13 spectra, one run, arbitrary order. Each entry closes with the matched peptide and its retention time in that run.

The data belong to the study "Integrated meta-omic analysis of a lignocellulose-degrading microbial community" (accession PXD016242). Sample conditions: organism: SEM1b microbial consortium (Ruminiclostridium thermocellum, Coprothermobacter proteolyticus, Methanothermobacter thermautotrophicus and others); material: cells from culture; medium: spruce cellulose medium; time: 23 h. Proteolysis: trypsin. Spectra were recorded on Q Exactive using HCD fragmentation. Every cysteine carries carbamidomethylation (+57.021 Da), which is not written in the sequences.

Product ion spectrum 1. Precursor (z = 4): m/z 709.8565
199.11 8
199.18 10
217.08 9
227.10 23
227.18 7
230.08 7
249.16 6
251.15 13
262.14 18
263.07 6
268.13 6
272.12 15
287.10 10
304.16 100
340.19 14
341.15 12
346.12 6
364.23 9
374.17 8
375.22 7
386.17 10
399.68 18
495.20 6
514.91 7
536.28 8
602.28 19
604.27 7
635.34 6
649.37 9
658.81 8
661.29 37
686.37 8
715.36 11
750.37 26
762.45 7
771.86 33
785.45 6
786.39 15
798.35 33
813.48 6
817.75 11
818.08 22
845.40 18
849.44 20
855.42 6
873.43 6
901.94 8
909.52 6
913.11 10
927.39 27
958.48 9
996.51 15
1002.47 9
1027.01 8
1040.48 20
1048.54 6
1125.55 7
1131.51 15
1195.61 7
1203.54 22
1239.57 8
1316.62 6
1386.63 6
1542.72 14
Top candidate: VGDNPSTLHLIFPEIYLEHGNADER - firm
Peak assignments: [(304.16, "y2"), (661.29, "y6"), (798.35, "y7"), (771.86, "y13^2"), (927.39, "y8"), (227.10, "PE internal"), (1203.54, "y10"), (818.08, "y21^3 isotope"), (1040.48, "y9"), (602.28, "y10^2"), (845.40, "y14^2"), (399.68, "y7^2"), (272.12, "b3"), (1542.72, "y13"), (340.19, "PEI internal"), (251.15, "LH internal"), (817.75, "y21^3"), (287.10, "GDN internal"), (386.17, "b4"), (199.18, "LI-CO internal"), (913.11, "y24^3"), (958.48, "y16^2"), (364.23, "LHL internal"), (649.37, "PSTLHL internal"), (536.28, "PSTLH internal"), (1027.01, "y17^2"), (199.11, "PE-CO internal"), (901.94, "y15^2"), (374.17, "FPE internal"), (658.81, "y11^2"), (230.08, "DN internal"), (227.18, "LI internal"), (514.91, "y13^3"), (604.27, "y5"), (1316.62, "y11")]
Elution time: 48.1 minutes

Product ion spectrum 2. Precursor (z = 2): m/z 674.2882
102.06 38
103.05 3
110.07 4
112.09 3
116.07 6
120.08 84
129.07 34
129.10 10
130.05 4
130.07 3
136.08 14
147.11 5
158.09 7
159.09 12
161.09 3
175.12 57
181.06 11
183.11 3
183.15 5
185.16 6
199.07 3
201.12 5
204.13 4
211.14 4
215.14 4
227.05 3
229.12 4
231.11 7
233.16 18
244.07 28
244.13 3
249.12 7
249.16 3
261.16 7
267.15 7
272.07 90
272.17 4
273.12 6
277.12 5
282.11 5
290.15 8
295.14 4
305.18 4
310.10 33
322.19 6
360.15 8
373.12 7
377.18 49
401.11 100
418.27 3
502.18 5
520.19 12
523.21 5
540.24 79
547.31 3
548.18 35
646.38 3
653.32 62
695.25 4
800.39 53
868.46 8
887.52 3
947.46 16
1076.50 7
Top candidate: (-17.03)-QCEFFLYSDR - firm
Peak assignments: [(401.11, "b3"), (272.07, "b2"), (120.08, "F immonium"), (540.24, "y4"), (653.32, "y5"), (175.12, "y1"), (800.39, "y6"), (377.18, "y3"), (102.06, "E immonium"), (548.18, "b4"), (244.07, "a2"), (233.16, "FL-CO internal"), (947.46, "y7"), (136.08, "Y immonium"), (520.19, "a4"), (290.15, "y2"), (360.15, "y3-NH3"), (1076.50, "y8"), (249.12, "EF-CO internal"), (261.16, "FL internal"), (267.15, "FF-CO internal"), (158.09, "y1-NH3"), (373.12, "a3"), (273.12, "y2-NH3"), (277.12, "EF internal"), (523.21, "y4-NH3"), (295.14, "FF internal"), (695.25, "b5"), (112.09, "R-NH3 immonium")]
Elution time: 55.3 minutes

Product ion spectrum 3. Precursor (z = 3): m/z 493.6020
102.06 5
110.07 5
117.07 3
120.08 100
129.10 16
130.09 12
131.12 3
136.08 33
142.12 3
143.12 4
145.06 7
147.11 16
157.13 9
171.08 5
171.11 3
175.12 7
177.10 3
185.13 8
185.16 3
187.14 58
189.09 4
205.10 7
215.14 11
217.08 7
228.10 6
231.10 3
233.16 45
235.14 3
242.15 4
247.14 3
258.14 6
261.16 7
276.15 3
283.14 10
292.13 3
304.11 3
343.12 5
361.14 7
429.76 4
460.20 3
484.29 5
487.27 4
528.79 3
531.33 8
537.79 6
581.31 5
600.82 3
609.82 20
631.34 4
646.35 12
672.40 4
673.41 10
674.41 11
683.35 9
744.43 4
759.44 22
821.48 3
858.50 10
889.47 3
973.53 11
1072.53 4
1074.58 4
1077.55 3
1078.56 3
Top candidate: LFGSTDVIDRVEK - firm
Peak assignments: [(120.08, "F immonium"), (233.16, "a2"), (759.44, "y6"), (609.82, "y11^2"), (147.11, "y1"), (129.10, "y1-H2O"), (646.35, "y5"), (130.09, "y1-NH3"), (973.53, "y8"), (858.50, "y7"), (683.35, "y12^2"), (531.33, "y4"), (361.14, "GSTD internal"), (261.16, "b2"), (205.10, "FG internal"), (217.08, "TD internal"), (145.06, "GS internal"), (537.79, "y9^2"), (258.14, "y2-H2O"), (484.29, "VIDR internal"), (171.08, "ST-H2O internal"), (102.06, "E immonium"), (581.31, "y10^2"), (429.76, "y7^2"), (189.09, "ST internal"), (1074.58, "y9"), (487.27, "y8^2"), (117.07, "GS-CO internal"), (600.82, "y11-H2O^2"), (276.15, "y2"), (528.79, "y9-H2O^2"), (177.10, "FG-CO internal"), (292.13, "FGS internal"), (304.11, "STD internal")]
Elution time: 31.8 minutes

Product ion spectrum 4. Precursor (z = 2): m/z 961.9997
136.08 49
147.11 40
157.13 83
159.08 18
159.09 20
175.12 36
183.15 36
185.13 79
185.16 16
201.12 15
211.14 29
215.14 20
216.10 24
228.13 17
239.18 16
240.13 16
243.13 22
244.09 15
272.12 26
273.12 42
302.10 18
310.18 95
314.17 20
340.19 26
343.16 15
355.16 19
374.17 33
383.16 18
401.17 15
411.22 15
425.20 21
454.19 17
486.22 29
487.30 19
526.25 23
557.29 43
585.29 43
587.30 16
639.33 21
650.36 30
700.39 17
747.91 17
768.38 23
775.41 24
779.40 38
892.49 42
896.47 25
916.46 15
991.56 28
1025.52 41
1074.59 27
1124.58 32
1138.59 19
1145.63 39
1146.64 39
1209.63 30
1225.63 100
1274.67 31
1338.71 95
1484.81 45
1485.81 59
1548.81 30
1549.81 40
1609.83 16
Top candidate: ALEDGVITVEKELTDYK - firm
Peak assignments: [(1225.63, "y10"), (1338.71, "y11"), (310.18, "y2"), (157.13, "a2"), (185.13, "b2"), (136.08, "Y immonium"), (585.29, "b6"), (557.29, "a6"), (1025.52, "y8"), (147.11, "y1"), (1124.58, "y9"), (486.22, "b5"), (272.12, "DGV internal"), (896.47, "y7"), (526.25, "y4"), (768.38, "y6"), (243.13, "LE internal"), (425.20, "y3"), (639.33, "y5"), (215.14, "IT internal"), (314.17, "b3"), (1138.59, "b11-NH3"), (302.10, "EDG internal"), (747.91, "y13^2"), (1609.83, "y14"), (201.12, "TV internal"), (401.17, "EDGV internal")]
Probable co-eluting peptide: TGNTPLEAM(+15.99)VIEYAQLR (2+), giving b2 159.08, y1 175.12, b3 273.12, b4 374.17, y4 487.30, y5 650.36, y6 779.40, y7 892.49, y8 991.56, y10 1209.63, y13 1548.81
Elution time: 48.0 minutes

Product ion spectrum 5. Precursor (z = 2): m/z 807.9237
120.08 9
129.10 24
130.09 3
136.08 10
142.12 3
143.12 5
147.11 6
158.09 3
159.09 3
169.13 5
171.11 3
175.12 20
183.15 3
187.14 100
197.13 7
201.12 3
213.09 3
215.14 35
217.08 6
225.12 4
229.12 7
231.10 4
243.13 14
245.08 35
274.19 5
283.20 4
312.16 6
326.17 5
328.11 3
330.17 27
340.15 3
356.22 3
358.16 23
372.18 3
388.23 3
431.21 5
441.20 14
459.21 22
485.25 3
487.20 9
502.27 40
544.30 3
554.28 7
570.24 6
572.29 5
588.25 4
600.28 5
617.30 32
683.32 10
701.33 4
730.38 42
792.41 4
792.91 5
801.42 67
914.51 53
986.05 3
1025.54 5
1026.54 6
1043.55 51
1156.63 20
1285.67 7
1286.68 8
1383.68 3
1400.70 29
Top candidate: TIDELELAIDNNVR - firm
Peak assignments: [(187.14, "a2"), (801.42, "y7"), (914.51, "y8"), (1043.55, "y9"), (730.38, "y6"), (502.27, "y4"), (215.14, "b2"), (245.08, "DE internal"), (617.30, "y5"), (1400.70, "y12"), (330.17, "b3"), (358.16, "IDE internal"), (459.21, "b4"), (175.12, "y1"), (1156.63, "y10"), (441.20, "b4-H2O"), (243.13, "EL internal"), (683.32, "b6-H2O"), (487.20, "DELE internal"), (1286.68, "y11 isotope"), (554.28, "b5-H2O"), (229.12, "ID internal"), (1285.67, "y11"), (197.13, "b2-H2O"), (312.16, "b3-H2O"), (217.08, "DE-CO internal"), (1026.54, "y9-H2O isotope"), (572.29, "b5"), (274.19, "y2"), (431.21, "a4"), (1025.54, "y9-H2O"), (701.33, "b6"), (225.12, "EL-H2O internal"), (485.25, "y4-NH3"), (201.12, "ID-CO internal"), (388.23, "y3"), (1383.68, "y12-NH3"), (340.15, "IDE-H2O internal"), (544.30, "a5"), (372.18, "ELE internal"), (356.22, "LEL internal"), (158.09, "y1-NH3")]
Elution time: 45.7 minutes

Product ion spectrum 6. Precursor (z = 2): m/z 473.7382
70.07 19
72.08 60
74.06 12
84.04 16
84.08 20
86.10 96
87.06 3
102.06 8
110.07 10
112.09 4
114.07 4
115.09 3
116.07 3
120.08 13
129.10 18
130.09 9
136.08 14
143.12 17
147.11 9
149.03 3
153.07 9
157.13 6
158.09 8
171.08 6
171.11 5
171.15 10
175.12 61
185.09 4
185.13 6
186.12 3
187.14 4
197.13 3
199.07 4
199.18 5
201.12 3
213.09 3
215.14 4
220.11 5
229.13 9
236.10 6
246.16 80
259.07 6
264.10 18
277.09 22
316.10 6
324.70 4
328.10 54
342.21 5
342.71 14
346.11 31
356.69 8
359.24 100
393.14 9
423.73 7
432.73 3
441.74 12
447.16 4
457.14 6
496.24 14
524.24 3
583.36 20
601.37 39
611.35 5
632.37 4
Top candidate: (-17.03)-QSM(+15.99)EIIAR - firm
Peak assignments: [(359.24, "y3"), (86.10, "L/I immonium"), (246.16, "y2"), (175.12, "y1"), (328.10, "b3-H2O"), (601.37, "y5"), (346.11, "b3"), (277.09, "M(+15.99)E internal"), (583.36, "y5-H2O"), (84.04, "a1"), (441.74, "prec-CH4SO^2"), (229.13, "y2-NH3"), (158.09, "y1-NH3"), (102.06, "E immonium"), (457.14, "b4-H2O"), (157.13, "IA-CO internal"), (171.08, "a2"), (185.13, "IA internal"), (259.07, "M(+15.99)E-H2O internal"), (342.21, "y3-NH3"), (112.09, "R-NH3 immonium"), (199.07, "b2"), (524.24, "b5-CH4SO")]
Elution time: 24.9 minutes

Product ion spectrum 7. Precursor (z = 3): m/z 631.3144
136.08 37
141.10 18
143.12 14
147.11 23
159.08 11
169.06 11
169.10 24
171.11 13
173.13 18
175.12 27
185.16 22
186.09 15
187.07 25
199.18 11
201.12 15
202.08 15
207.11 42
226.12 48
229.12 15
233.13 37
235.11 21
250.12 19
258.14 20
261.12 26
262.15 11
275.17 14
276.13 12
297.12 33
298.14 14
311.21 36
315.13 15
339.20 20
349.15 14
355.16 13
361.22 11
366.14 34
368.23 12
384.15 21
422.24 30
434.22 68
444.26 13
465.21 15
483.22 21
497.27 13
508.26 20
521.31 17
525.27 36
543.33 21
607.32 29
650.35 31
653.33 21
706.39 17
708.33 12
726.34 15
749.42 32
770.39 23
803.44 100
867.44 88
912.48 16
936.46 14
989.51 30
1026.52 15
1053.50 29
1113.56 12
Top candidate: EGQSVPAGIGEPYVM(+15.99)VSR - firm
Peak assignments: [(803.44, "y7-CH4SO"), (867.44, "y7"), (434.22, "y7^2"), (226.12, "PAG internal"), (136.08, "Y immonium"), (525.27, "PAGIGE internal"), (297.12, "b3-H2O"), (989.51, "y9-CH4SO"), (1053.50, "y9"), (607.32, "y5"), (175.12, "y1"), (187.07, "b2"), (770.39, "y6"), (543.33, "y5-CH4SO"), (384.15, "b4-H2O"), (483.22, "b5-H2O"), (508.26, "y4"), (339.20, "PAGI internal"), (706.39, "y6-CH4SO"), (726.34, "b8"), (315.13, "b3"), (444.26, "y4-CH4SO"), (708.33, "b8-H2O"), (159.08, "a2"), (361.22, "y3"), (169.06, "b2-H2O"), (262.15, "y2")]
Elution time: 35.1 minutes

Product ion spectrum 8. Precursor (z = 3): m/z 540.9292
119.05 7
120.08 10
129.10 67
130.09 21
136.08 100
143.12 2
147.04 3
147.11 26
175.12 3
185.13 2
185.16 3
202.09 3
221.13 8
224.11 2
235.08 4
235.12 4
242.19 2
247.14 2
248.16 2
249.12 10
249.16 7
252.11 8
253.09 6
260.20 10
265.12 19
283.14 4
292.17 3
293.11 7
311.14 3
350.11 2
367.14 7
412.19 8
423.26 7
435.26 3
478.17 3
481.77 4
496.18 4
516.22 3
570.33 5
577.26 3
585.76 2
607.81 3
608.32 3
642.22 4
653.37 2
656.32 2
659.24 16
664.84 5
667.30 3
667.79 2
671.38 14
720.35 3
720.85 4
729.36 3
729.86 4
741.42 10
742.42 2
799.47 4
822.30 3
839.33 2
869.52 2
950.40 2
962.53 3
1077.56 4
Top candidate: YENHDYKTFYIK - firm
Peak assignments: [(136.08, "Y immonium"), (129.10, "y1-H2O"), (147.11, "y1"), (130.09, "y1-NH3"), (265.12, "a2"), (659.24, "b5"), (671.38, "y5"), (260.20, "y2"), (120.08, "F immonium"), (249.12, "TF internal"), (412.19, "TFY internal"), (252.11, "NH internal"), (221.13, "TF-CO internal"), (293.11, "b2"), (423.26, "y3"), (367.14, "NHD internal"), (253.09, "HD internal"), (570.33, "y4"), (664.84, "y10^2"), (283.14, "FY-CO internal"), (642.22, "b5-NH3"), (481.77, "y7^2"), (720.85, "y11-NH3^2"), (729.86, "y11^2 isotope"), (799.47, "y6"), (496.18, "ENHD internal"), (1077.56, "y8"), (822.30, "b6"), (720.35, "y11-H2O^2"), (311.14, "FY internal"), (608.32, "y9^2 isotope"), (729.36, "y11^2"), (607.81, "y9^2"), (292.17, "YK internal"), (962.53, "y7"), (656.32, "y10-NH3^2"), (224.11, "NH-CO internal"), (242.19, "y2-H2O"), (950.40, "b7"), (653.37, "y5-H2O")]
Elution time: 20.4 minutes

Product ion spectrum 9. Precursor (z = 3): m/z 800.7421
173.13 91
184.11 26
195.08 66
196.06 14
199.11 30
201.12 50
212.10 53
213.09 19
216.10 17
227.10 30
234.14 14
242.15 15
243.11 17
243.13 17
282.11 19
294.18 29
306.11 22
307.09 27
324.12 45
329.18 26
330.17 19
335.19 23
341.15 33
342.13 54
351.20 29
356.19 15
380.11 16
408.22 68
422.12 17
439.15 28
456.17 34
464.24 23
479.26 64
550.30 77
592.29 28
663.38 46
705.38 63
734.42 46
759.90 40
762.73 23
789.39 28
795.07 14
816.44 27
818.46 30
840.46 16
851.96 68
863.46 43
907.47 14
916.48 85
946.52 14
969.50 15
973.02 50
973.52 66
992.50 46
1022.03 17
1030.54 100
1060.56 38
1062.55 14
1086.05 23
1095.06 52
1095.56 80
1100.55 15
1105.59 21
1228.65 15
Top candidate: NPEDLEAIRQELEEALAAGGFK - firm
Peak assignments: [(1030.54, "y19^2"), (916.48, "y17^2"), (1095.56, "y20^2 isotope"), (550.30, "y6"), (408.22, "y4"), (851.96, "y16^2"), (973.52, "y18^2 isotope"), (195.08, "b2-NH3"), (479.26, "y5"), (342.13, "PED internal"), (212.10, "b2"), (1095.06, "y20^2"), (973.02, "y18^2"), (663.38, "y7"), (734.42, "y8"), (992.50, "y10"), (324.12, "b3-NH3"), (863.46, "y9"), (759.90, "y14^2"), (456.17, "b4"), (341.15, "b3"), (199.11, "PE-CO internal"), (227.10, "PE internal"), (351.20, "y3"), (294.18, "y2"), (439.15, "b4-NH3"), (816.44, "y15^2"), (184.11, "a2"), (1086.05, "y20-H2O^2"), (762.73, "y21^3"), (1105.59, "y11"), (243.13, "LE internal"), (1022.03, "y19-NH3^2"), (907.47, "y17-H2O^2"), (795.07, "prec-NH3^3")]
Elution time: 66.3 minutes

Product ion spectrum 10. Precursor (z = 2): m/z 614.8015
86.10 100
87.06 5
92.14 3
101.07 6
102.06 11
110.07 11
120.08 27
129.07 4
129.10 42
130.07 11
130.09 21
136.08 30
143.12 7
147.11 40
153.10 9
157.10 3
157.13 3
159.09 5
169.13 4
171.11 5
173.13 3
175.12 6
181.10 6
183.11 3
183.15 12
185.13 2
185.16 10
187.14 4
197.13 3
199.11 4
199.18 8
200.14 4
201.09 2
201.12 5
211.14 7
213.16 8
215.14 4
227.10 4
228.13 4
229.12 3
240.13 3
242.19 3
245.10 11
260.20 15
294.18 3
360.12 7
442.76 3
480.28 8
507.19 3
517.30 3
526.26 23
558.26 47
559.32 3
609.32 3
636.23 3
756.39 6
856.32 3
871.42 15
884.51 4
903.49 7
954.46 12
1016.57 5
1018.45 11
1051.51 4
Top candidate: LPM(+15.99)DFEGYLK - firm
Peak assignments: [(86.10, "L/I immonium"), (558.26, "y9^2"), (129.10, "y1-H2O"), (147.11, "y1"), (136.08, "Y immonium"), (120.08, "F immonium"), (526.26, "y9-CH4SO^2"), (130.09, "y1-NH3"), (871.42, "y7"), (260.20, "y2"), (954.46, "y8-CH4SO"), (183.15, "a2"), (1018.45, "y8"), (245.10, "PM(+15.99) internal"), (102.06, "E immonium"), (480.28, "y4"), (360.12, "PM(+15.99)D internal"), (211.14, "b2"), (756.39, "y6"), (1051.51, "y9-CH4SO"), (609.32, "y5"), (507.19, "PM(+15.99)DF internal"), (636.23, "PM(+15.99)DFE internal"), (294.18, "b3-CH4SO"), (242.19, "y2-H2O")]
Elution time: 38.8 minutes

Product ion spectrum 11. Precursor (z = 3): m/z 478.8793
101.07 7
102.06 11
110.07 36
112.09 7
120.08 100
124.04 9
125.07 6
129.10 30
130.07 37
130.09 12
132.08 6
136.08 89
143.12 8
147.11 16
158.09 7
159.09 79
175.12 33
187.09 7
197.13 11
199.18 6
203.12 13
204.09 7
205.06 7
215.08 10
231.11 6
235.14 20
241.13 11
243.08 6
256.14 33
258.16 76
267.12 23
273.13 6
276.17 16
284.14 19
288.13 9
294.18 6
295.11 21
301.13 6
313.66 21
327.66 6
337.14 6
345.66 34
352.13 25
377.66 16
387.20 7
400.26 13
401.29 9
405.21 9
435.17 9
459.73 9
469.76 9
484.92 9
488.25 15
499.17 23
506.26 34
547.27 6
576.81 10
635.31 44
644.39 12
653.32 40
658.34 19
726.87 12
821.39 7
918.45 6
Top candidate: M(+15.99)FGM(+15.99)PWFTETR - firm
Peak assignments: [(120.08, "F immonium"), (159.09, "W immonium"), (258.16, "y2-H2O"), (635.31, "y5-H2O"), (653.32, "y5"), (506.26, "y4"), (175.12, "y1"), (256.14, "PW-CO internal"), (352.13, "b3"), (499.17, "b4"), (267.12, "a2"), (295.11, "b2"), (284.14, "PW internal"), (276.17, "y2"), (488.25, "y4-H2O"), (102.06, "E immonium"), (405.21, "y3"), (435.17, "b4-CH4SO"), (288.13, "b3-CH4SO"), (459.73, "y7-H2O^2"), (112.09, "R-NH3 immonium"), (821.39, "y6-H2O"), (158.09, "y1-NH3"), (387.20, "y3-H2O"), (205.06, "GM(+15.99) internal"), (918.45, "y7-H2O"), (231.11, "b2-CH4SO")]
Elution time: 31.7 minutes

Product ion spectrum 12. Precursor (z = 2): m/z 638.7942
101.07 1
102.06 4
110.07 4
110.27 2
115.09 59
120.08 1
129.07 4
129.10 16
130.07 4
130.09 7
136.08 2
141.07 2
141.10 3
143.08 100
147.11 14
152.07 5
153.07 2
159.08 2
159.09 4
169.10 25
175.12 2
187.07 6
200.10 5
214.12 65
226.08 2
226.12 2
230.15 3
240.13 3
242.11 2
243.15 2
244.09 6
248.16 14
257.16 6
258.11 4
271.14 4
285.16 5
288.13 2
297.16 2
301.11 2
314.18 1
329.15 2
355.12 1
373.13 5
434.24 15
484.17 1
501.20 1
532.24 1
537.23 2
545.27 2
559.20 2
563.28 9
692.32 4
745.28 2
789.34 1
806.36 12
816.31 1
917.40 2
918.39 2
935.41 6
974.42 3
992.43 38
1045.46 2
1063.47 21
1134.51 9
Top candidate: AAAAGENEEWTK - firm
Peak assignments: [(143.08, "b2"), (214.12, "b3"), (115.09, "a2"), (992.43, "y8"), (1063.47, "y9"), (129.10, "y1-H2O"), (434.24, "y3"), (248.16, "y2"), (147.11, "y1"), (806.36, "y6"), (563.28, "y4"), (1134.51, "y10"), (130.09, "y1-NH3"), (935.41, "y7"), (257.16, "a4"), (187.07, "GE internal"), (244.09, "EN internal"), (200.10, "AAG internal"), (285.16, "b4"), (373.13, "ENE internal"), (692.32, "y5"), (129.07, "AG internal"), (258.11, "AGE internal"), (102.06, "E immonium"), (159.09, "W immonium"), (271.14, "AAAG internal"), (230.15, "y2-H2O"), (974.42, "y8-H2O"), (917.40, "y7-H2O"), (159.08, "GE-CO internal"), (545.27, "y4-H2O"), (329.15, "AAGE internal"), (301.11, "GEN internal"), (288.13, "WT internal"), (226.08, "EN-H2O internal"), (1045.46, "y9-H2O"), (101.07, "AG-CO internal"), (532.24, "y9^2"), (789.34, "y6-NH3"), (355.12, "ENE-H2O internal")]
Elution time: 16.2 minutes

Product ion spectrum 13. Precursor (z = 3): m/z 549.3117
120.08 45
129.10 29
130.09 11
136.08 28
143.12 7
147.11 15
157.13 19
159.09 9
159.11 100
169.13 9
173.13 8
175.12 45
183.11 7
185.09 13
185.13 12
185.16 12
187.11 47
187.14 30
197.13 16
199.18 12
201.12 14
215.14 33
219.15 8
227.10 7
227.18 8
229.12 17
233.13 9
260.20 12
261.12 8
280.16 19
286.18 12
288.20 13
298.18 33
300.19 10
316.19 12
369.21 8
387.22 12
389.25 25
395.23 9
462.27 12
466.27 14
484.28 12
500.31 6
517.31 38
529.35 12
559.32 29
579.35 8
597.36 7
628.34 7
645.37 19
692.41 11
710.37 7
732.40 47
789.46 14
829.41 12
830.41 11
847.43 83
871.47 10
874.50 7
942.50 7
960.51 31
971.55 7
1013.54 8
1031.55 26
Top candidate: SVITTLAIDSQQTIR - firm
Peak assignments: [(159.11, "a2"), (847.43, "y7"), (187.11, "b2"), (732.40, "y6"), (175.12, "y1"), (517.31, "y4"), (298.18, "ITT-H2O internal"), (215.14, "IT internal"), (960.51, "y8"), (187.14, "IT-CO internal"), (1031.55, "y9"), (389.25, "y3"), (645.37, "y5"), (157.13, "LA-CO internal"), (229.12, "ID internal"), (197.13, "IT-H2O internal"), (201.12, "ID-CO internal"), (288.20, "y2"), (484.28, "b5-H2O"), (387.22, "TTLA internal"), (316.19, "ITT internal"), (829.41, "y7-H2O"), (286.18, "TLA internal"), (185.13, "LA internal"), (830.41, "y7-NH3"), (300.19, "b3"), (1013.54, "y9-H2O"), (628.34, "y5-NH3"), (597.36, "b6-H2O"), (942.50, "y8-H2O")]
Elution time: 42.2 minutes